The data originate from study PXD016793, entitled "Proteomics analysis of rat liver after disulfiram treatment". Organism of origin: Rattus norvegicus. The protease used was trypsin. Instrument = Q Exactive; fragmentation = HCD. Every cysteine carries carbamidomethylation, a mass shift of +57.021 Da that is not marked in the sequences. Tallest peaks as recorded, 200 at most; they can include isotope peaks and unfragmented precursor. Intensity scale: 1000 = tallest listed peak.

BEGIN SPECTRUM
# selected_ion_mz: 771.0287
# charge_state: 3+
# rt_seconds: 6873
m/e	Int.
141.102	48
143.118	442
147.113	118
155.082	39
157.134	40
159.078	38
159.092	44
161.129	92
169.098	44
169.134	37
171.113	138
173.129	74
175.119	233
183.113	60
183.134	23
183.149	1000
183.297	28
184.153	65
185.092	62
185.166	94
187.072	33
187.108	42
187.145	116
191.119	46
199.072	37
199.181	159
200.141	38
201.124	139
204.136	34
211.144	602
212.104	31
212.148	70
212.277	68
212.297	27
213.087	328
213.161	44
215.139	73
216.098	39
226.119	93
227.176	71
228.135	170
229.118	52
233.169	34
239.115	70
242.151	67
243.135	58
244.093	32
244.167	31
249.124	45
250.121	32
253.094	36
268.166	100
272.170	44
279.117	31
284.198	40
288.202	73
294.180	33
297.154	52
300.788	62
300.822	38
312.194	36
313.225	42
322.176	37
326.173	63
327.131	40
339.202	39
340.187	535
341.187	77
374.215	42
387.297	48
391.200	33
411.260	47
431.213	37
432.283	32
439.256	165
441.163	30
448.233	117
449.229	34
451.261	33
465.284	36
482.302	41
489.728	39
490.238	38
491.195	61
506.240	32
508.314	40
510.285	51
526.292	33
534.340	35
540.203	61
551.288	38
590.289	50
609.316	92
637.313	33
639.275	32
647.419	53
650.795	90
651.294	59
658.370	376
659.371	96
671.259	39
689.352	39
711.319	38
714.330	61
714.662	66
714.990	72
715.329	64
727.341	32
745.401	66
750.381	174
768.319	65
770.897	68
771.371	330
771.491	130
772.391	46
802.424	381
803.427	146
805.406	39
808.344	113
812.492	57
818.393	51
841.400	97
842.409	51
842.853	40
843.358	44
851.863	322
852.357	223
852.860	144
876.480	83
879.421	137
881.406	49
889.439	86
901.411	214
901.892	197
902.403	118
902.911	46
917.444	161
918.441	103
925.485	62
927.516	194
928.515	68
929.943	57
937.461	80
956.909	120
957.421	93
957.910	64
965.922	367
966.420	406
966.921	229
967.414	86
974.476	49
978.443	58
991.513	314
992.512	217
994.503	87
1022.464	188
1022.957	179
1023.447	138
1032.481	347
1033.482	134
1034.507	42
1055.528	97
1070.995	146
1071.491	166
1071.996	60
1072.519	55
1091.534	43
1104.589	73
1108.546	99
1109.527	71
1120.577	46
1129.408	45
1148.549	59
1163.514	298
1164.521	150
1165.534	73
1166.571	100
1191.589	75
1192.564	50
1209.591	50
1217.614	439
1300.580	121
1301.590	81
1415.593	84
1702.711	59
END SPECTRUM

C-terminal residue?
Arginine (R).

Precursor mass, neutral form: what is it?
It is 2310.064 Da, since (m/z − 1.00728) × 3 gives that value.

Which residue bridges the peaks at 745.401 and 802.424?
A difference of 57.023 is observed; it matches glycine (G), residue mass 57.021.

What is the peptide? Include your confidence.
  GLPLEVSAEDHMDDGSPICLR (prob. 0.99)

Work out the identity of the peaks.
143.12: a2 | 171.11: b2 | 175.12: y1 | 268.17: b3 | 288.20: y2 | 322.18: internal PLE-H2O | 340.19: internal PLE | 341.19: internal PLE M+1 | 431.21: y3-NH3 | 439.26: internal PLEV | 448.23: y3 | 510.29: b5 | 650.80: y11 2+ | 651.29: y11 2+ M+1 | 658.37: y5 | 659.37: y5 M+1 | 714.33: y19 3+ | 714.66: y19 3+ M+1 | 714.99: y19 3+ M+2 | 715.33: y19 3+ M+3 | 745.40: y6 | 802.42: y7 | 803.43: y7 M+1 | 808.34: y14 2+ | 842.85: y15-H2O 2+ | 843.36: y15-H2O 2+ M+1 | 851.86: y15 2+ | 852.36: y15 2+ M+1 | 852.86: y15 2+ M+2 | 901.41: y16 2+ | 917.44: y8 | 918.44: y8 M+1 | 956.91: y17-H2O 2+ | 965.92: y17 2+ | 966.42: y17 2+ M+1 | 966.92: y17 2+ M+2 | 967.41: y17 2+ M+3 | 1022.46: y18 2+ | 1022.96: y18 2+ M+1 | 1032.48: y9 | 1033.48: y9 M+1 | 1071.00: y19 2+ | 1071.49: y19 2+ M+1 | 1072.00: y19 2+ M+2 | 1148.55: b11 | 1163.51: y10 | 1164.52: y10 M+1 | 1300.58: y11 | 1301.59: y11 M+1 | 1415.59: y12 | 1702.71: y15